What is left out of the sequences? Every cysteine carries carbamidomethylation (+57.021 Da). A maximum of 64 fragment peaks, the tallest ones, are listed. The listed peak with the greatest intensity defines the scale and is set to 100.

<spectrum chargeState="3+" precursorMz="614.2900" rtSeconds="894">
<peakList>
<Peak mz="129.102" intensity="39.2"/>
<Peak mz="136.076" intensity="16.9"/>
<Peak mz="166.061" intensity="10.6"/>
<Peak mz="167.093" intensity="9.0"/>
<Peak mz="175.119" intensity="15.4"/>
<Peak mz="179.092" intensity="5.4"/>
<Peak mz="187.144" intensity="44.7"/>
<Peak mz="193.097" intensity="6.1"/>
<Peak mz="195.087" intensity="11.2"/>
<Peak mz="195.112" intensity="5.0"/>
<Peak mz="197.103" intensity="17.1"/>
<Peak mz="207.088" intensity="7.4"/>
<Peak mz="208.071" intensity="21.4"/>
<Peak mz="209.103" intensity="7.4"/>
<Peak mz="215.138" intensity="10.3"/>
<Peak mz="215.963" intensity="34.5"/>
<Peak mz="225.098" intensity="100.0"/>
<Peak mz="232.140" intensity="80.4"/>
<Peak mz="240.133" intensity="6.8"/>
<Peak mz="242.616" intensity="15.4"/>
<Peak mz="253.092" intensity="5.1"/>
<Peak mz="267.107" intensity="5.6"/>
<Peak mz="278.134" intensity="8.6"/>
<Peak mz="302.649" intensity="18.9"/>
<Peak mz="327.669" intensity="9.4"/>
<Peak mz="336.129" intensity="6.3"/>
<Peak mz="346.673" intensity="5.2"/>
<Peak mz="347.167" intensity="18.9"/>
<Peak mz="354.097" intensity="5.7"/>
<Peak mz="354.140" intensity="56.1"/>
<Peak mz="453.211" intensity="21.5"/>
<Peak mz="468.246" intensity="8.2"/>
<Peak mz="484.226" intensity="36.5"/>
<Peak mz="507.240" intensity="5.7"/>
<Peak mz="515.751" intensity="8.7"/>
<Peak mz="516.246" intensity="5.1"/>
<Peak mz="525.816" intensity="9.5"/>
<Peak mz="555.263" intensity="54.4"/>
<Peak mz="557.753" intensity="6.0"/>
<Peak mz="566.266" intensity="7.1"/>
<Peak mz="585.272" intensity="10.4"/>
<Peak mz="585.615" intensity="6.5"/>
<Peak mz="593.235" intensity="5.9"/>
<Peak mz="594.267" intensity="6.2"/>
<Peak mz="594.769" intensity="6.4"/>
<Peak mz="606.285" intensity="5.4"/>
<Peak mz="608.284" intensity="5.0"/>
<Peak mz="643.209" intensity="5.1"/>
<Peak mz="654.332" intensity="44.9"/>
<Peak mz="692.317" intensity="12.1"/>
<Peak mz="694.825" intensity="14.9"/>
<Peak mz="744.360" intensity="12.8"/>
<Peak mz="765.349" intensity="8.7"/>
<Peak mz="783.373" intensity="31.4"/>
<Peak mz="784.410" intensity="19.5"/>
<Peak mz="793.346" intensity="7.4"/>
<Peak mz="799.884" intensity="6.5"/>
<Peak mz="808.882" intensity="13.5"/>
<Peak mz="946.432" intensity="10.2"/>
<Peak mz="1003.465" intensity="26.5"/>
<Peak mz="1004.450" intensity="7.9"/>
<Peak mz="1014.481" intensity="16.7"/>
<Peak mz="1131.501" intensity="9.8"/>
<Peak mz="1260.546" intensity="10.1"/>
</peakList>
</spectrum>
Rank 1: SHEVKEQGYEVAHDGR
How sure: 0.99
Lower-ranked matches: none
Chemical formula: C77H117N25O28
Bonds covered: 14 of 15
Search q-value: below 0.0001
Protein match: protein-serine/threonine phosphatase (EmuJ_001102500, A0A068YJ16)
Observed mass: 1839.848 Da
Order taken from the database: S1-H2
Annotated peaks:
  225.098 b2
  232.140 y2
  354.140 b3
  555.263 y5
  654.332 y6
  484.226 y4
  783.373 y7
  1003.465 y9
  453.211 b4
  347.167 y3
  197.103 a2
  136.076 imm(Y)
  175.119 y1
  242.616 y4²⁺
  694.825 y12²⁺
  808.882 y14²⁺
  744.360 y13²⁺
  946.432 y8
  1260.546 y11
  327.669 y6²⁺
  278.134 y5²⁺
  207.088 b2-H2O
  209.103 int AH
  566.266 y10²⁺
  799.884 y14-H2O²⁺
  594.769 b10²⁺ 13C
  336.129 b3-H2O
  594.267 b10²⁺
  557.753 y10-NH3²⁺
  267.107 int HE
  346.673 b6-H2O²⁺
  253.092 int HD
  608.284 parent-H2O³⁺

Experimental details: Species of origin: Echinococcus multilocularis. The peptides result from digestion with trypsin. Dissociation method: HCD.